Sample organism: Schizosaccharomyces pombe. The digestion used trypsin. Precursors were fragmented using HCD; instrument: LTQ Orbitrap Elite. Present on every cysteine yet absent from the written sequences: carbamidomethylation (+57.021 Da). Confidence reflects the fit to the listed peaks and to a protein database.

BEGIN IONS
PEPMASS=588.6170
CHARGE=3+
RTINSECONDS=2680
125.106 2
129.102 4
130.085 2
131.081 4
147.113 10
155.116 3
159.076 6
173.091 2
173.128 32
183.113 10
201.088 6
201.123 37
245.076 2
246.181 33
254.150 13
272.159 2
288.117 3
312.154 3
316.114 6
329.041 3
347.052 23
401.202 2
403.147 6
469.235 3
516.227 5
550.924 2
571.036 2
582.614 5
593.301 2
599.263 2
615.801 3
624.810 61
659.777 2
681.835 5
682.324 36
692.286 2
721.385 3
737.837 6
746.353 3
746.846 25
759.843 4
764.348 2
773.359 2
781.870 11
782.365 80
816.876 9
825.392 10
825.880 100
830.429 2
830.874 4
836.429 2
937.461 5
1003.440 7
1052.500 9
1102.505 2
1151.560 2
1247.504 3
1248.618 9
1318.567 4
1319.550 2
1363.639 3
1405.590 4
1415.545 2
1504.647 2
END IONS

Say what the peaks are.
y1-H2O (129.10), y1-NH3 (130.09), int(SA-CO) (131.08), y1 (147.11), int(SA) (159.08), int(AE-CO) (173.09), a2 (173.13), b2-H2O (183.11), int(AE) (201.09), b2 (201.12), int(EN[Deamidated]) (245.08), y2 (246.18), b3-H2O (254.15), b3 (272.16), int(SAE) (288.12), int(N[Deamidated]PV) (312.15), int(AEN[Deamidated]) (316.11), b4 (401.20), int(SAEN[Deamidated]) (403.15), y8 2+ (469.24), b5 (516.23), y15 3+ (550.92), parent-H2O 3+ (582.61), y5 (593.30), y11-H2O 2+ (615.80), y11 2+ (624.81), y12 2+ (682.32), y6 (721.39), y13-H2O 2+ (737.84), y13 2+ (746.85), b14 2+ (759.84), y14-H2O 2+ (773.36), y14 2+ (782.37), y15-H2O 2+ (816.88), y15 2+ (825.88), y8 (937.46), y9 (1052.50), y10 (1151.56), y11 (1248.62), y12 (1363.64)

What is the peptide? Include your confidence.
LSAEN[Deamidated]PVDTDKMTDVK
Certainty: 99%
Not ruled out: none in contention